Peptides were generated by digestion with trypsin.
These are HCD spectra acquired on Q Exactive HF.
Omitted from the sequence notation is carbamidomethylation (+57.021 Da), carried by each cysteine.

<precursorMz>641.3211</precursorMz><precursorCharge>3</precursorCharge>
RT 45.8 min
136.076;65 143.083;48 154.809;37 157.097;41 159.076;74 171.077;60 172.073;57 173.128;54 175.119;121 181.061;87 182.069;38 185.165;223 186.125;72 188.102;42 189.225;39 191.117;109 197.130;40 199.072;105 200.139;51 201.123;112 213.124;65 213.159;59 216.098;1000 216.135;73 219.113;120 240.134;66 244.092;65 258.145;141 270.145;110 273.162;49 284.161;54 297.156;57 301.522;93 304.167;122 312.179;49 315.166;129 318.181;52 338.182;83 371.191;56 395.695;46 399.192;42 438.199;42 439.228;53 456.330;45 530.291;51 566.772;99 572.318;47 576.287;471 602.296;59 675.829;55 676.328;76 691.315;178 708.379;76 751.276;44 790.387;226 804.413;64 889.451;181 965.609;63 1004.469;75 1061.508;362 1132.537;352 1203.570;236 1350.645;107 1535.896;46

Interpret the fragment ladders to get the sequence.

Neutral precursor mass: 1920.941 Da, from m/z 641.3211 at charge 3+.

y ladder, read from the C-terminal end, beginning with water plus a proton (19.018):
y1 175.119: +156.101 = R
y2 338.182: +163.063 = Y
y3 439.228: +101.046 = T
y4 576.287: +137.059 = H
y5 691.315: +115.028 = D
y6 790.387: +99.072 = V
y7 889.451: +99.064 = V
y8 1004.469: +115.018 = D
y9 1061.508: +57.039 = G
y10 1132.537: +71.029 = A
y11 1203.570: +71.033 = A
y12 1350.645: +147.075 = F
Interval from the last y ion to the full peptide (MH+): 571.30 = an unread stretch

b series, read from the N-terminus, beginning at a proton (1.007):
b2 216.098: +215.091 = possibly N + T, or Q + S (order not shown)
b3 315.166: +99.068 = V

The complement of y 1350.645 lies 257.15 from b 315.166: possibly E + K, or R + T (order not shown)

That gives [gap 215.091]V[gap 257.15]FAAGDVVDHTYR; these steps do not settle the rest.

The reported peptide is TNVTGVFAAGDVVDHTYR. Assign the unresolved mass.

TN accounts for the 215.091 gap (calc. 215.091).
TGV accounts for the 257.15 gap (calc. 257.138).
The peptide's calculated mass is 1920.933 Da.

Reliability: very high
Assigned peaks: 175.119 y1+; 338.182 y2+; 439.228 y3+; 576.287 y4+; 691.315 y5+; 790.387 y6+; 395.695 y6++; 889.451 y7+; 1004.469 y8+; 1061.508 y9+; 1132.537 y10+; 566.772 y10++; 1203.570 y11+; 602.296 y11++; 1350.645 y12+; 675.829 y12++; 216.098 b2+; 315.166 b3+; 199.072 b2-NH3+; 297.156 b3-H2O+; 399.192 b4-NH3+; 188.102 a2+; 143.083 internal AA; 157.097 internal GV; 159.076 internal TG; 173.128 internal VT-CO; 191.117 internal FA-CO; 201.123 internal VT; 219.113 internal FA; 240.134 internal VTG-H2O; 244.092 internal AGD; 258.145 internal VTG; 304.167 internal GVF; 318.181 internal VFA; 371.191 internal GDVV; 136.076 Y immonium; 676.328 y12++ isotope